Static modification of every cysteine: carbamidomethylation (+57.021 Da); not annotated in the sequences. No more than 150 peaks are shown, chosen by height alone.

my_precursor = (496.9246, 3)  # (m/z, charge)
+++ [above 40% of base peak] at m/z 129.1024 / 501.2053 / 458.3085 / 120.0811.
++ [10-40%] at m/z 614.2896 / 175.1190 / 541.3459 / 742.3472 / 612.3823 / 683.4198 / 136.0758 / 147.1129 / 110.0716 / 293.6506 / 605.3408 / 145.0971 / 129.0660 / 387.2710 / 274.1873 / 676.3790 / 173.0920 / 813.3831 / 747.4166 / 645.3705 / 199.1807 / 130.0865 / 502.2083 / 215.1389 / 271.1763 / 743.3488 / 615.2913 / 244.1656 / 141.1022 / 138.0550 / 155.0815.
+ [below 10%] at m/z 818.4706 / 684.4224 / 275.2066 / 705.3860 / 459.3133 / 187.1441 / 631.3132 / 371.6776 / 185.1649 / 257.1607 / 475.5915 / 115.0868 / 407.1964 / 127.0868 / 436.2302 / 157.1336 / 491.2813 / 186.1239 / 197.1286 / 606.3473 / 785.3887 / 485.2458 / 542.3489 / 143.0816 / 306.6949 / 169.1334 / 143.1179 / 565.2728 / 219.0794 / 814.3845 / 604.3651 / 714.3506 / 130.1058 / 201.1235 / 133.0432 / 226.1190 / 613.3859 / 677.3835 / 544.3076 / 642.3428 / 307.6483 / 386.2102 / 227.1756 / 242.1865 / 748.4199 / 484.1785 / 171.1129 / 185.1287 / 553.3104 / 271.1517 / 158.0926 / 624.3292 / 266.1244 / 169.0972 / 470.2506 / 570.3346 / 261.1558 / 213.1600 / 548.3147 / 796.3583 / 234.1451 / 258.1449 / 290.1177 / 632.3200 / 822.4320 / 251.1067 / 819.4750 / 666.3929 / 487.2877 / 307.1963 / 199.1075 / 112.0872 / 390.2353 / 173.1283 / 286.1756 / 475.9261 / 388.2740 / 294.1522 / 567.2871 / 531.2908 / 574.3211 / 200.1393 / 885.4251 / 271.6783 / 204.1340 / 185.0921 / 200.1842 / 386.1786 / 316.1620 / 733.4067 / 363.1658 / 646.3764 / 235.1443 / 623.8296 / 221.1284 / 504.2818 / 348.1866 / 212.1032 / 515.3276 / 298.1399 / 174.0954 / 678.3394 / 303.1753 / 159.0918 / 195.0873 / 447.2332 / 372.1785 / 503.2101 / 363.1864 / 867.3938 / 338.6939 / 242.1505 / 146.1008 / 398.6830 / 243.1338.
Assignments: y1 +R 175.1190 | y2 +V 274.1873 | y3 +I 387.2710 | y4 +A 458.3085 | y5 +M[+15.9949] 605.3408 | y5²⁺ 303.1753 | y6 +A 676.3790 | y6²⁺ 338.6939 | y7 +A 747.4166 | b2 +NR 271.1517 | b3 +D 386.1786 | b4 +D 501.2053 | b4²⁺ 251.1067 | b5 +L 614.2896 | b5²⁺ 307.6483 | b6 +Q 742.3472 | b6²⁺ 371.6776 | b7 +A 813.3831 | b7²⁺ 407.1964 | y1-NH3 158.0926 | y2-NH3 257.1607 | y5-CH4SO 541.3459 | y5-CH4SO²⁺ 271.1763 | y6-CH4SO 612.3823 | y6-CH4SO²⁺ 306.6949 | y7-CH4SO 683.4198 | b4-NH3 484.1785 | b6-NH3²⁺ 363.1658 | b7-NH3 796.3583 | b7-NH3²⁺ 398.6830 | b8-NH3 867.3938 | a6 714.3506 | a7 785.3887 | precursor-CH4SO³⁺ 475.5915 | int AAM[+15.9949] 290.1177 | imm(R-NH3) 112.0872 | y5-CH4SO²⁺ isotope 271.6783 | y6-CH4SO²⁺ isotope 307.1963 | b6²⁺ isotope 372.1785 | y3 isotope 388.2740 | y4 isotope 459.3133 | precursor-CH4SO³⁺ isotope 475.9261 | b4 isotope 502.2083 | b4 2nd isotope 503.2101 | y5-CH4SO isotope 542.3489 | y5 isotope 606.3473 | y6-CH4SO isotope 613.3859 | b5 isotope 615.2913 | y6 isotope 677.3835 | y7-CH4SO isotope 684.4224 | b6 isotope 743.3488 | y7 isotope 748.4199 | b7 isotope 814.3845
Candidate: NRDDLQAAM[+15.9949]AIVR
Confidence: 99%
Molecular formula: C60H105N21O21S | Calculated monoisotopic mass: 1487.7515 Da | Error: +0.3 ppm | Share of listed intensity explained: 45% | Bonds covered: 11 of 12 | Species: Aliivibrio salmonicida | Precursor neutral mass: 1487.752 Da
Another precursor seems to contribute: IKLGDDLELTDKK (3+, m/z 496.62): y1 147.1129 | b2 242.1865 | y2 275.2066 | y3 390.2353 | y4 491.2813 | y5 604.3651 | b6 642.3428 | y6 733.4067

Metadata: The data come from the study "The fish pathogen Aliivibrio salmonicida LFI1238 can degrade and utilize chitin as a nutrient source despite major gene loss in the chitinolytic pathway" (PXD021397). Sample: Aliivibrio salmonicida LFI1238. Experimental condition: strain: LFI1238; medium: minimal medium with 1% beta-chitin as sole carbon source; time: mid-exponential phase. Proteins were digested with trypsin. These are HCD spectra acquired on Q Exactive.